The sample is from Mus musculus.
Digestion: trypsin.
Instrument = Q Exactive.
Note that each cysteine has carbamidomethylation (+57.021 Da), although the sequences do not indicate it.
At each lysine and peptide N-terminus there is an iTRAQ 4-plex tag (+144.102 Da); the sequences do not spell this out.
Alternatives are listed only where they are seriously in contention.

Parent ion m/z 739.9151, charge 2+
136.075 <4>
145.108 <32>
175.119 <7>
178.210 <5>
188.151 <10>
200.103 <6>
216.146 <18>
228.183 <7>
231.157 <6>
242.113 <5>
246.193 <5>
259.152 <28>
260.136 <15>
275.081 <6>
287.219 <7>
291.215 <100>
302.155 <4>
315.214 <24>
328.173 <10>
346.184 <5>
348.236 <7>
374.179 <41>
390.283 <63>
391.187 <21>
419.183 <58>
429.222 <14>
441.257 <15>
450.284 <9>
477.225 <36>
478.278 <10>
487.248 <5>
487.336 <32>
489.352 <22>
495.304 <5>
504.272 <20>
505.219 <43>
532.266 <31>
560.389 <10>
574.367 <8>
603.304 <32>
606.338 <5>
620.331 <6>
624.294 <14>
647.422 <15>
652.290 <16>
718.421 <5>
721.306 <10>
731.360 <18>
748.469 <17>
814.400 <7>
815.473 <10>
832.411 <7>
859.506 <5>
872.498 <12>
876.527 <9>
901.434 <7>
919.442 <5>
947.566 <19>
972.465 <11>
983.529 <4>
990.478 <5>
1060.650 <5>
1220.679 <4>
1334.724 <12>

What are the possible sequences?
NCIAQTSAVVK
Estimated probability: 99%

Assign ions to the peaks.
291.215 y(1); 390.283 y(2); 419.183 b(2); 603.304 b(4); 145.108 intact tag; 532.266 b(3); 259.152 b(1); 489.352 y(3); 391.187 a(2); 504.272 a(3); 947.566 y(8); 731.360 b(5); 748.469 y(6); 647.422 y(5); 972.465 b(8)-H2O; 560.389 y(4); 876.527 y(7); 814.400 b(6)-H2O; 901.434 b(7)-H2O; 832.411 b(6); 200.103 internal-AQ; 231.157 a(1); 1060.650 y(9); 990.478 b(8); 859.506 y(7)-NH3; 919.442 b(7); 1220.679 y(10)

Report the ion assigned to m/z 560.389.
The ion y(4) gives the peak at m/z 560.389; it corresponds to the last 4 residues (AVVK), charge 1+.

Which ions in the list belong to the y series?
y1, y2, y3, y4, y5, y6, y7, y8, y9 and y10.

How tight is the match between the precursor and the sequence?
The error is -0.7 ppm, given a calculated m/z of 739.9156.